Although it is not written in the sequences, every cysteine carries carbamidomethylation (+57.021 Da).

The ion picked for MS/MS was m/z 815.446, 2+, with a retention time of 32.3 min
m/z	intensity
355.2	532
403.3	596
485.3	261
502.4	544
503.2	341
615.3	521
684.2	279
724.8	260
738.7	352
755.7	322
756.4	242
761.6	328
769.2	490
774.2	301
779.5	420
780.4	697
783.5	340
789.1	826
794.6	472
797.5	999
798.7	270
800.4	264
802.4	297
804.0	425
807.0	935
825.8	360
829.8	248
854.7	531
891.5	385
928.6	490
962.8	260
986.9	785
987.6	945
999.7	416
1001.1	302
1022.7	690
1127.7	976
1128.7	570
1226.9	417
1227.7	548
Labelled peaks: y3 +IDR = 403.3, y4 +V = 502.4, y8 = 928.6, y9 +A = 999.7, y11 +GA = 1127.7, y12 +V = 1226.9, b14 = 1227.7, y14-H2O^2+ = 684.2, b6-H2O = 485.3
Ranking: {"ASSSAVGAADVVLVIDR": 0.99}
Elemental formula: C69H120N20O25; Monoisotopic mass: 1628.8733 Da; Bond coverage: 6 of 16; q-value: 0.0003; Measured neutral mass: 1628.877 Da; Order taken from the database: A1-A5, G7-A8, D10-L13, I15-R17

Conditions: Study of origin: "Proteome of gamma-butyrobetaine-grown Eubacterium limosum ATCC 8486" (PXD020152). Sample from Eubacterium limosum. Experimental condition: strain: ATCC 8486; genome: CP019962.1; material: cells; treatment: gamma-butyrobetaine as growth substrate; dose: 50 mM; medium: defined anaerobic low salt medium. Enzyme: trypsin. The spectra were recorded on Orbitrap Fusion. Low-resolution MS/MS; allow 0.5 m/z on fragment masses.